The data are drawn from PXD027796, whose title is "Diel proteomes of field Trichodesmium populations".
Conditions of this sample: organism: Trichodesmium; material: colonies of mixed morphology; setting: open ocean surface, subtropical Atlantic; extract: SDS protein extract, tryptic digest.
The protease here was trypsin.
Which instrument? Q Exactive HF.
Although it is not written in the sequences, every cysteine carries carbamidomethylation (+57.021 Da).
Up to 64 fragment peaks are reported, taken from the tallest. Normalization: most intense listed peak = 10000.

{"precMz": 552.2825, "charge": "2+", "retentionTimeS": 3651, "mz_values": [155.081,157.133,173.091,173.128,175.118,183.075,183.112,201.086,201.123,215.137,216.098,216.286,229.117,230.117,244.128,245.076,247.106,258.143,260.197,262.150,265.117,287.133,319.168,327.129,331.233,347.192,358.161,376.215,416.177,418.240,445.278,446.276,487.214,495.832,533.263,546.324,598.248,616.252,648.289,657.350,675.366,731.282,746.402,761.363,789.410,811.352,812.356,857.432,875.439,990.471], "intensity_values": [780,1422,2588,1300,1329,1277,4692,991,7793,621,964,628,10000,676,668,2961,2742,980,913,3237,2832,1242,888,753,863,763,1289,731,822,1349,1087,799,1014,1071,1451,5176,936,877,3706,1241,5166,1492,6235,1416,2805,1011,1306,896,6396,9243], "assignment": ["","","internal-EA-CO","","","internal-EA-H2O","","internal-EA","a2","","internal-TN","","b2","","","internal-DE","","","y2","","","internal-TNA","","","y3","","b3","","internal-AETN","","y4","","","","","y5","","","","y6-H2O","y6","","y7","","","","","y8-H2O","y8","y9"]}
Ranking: {"LDEAETNALK": "99%"}
Modifications: none | Backbone bonds with an ion: 8 of 9 | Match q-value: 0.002